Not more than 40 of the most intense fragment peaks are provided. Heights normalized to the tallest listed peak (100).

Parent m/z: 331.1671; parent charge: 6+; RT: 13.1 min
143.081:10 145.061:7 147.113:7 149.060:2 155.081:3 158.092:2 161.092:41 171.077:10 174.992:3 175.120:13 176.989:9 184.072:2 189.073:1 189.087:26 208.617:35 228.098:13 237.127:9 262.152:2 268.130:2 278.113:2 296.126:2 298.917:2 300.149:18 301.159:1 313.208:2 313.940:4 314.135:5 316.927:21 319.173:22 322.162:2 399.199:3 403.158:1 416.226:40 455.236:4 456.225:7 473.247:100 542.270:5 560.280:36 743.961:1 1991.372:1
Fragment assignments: y1 = 175.120; y2 = 262.152; y3 = 319.173; y4 = 416.226; y4++ = 208.617; y5 = 473.247; y5++ = 237.127; b2 = 143.081; y1-NH3 = 158.092; y3-H2O = 301.159; y4-NH3 = 399.199; y5-H2O = 455.236; y5-NH3 = 456.225; b11-H2O++ = 560.280; int. GS = 145.061; int. GP = 155.081
Proposed peptide: AAEDSARPELPDSAVGPGSR
Reliability: 90%
Calculated monoisotopic mass: 1980.9501 Da
Matched intensity: 62%
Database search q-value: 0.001
Source protein: Serine/threonine-protein kinase WNK4 (WNK4, Q96J92)
Residues: 118-137
Taxon: Homo sapiens
Measured neutral mass: 1980.959 Da

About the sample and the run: The biological material was derived from Homo sapiens. Radical prostatectomy tissue in RNAlater, lysed in 6 M urea/DTT, reduced, alkylated, trypsin digested, HLB SPE desalted; nanoLC C18 reversed phase, Orbitrap positive-mode data-dependent HCD, label-free. Sample details: material: prostate tissue; clinical group: benign prostatic hyperplasia. The enzyme used for digestion was trypsin. Instrument: Q Exactive, HCD.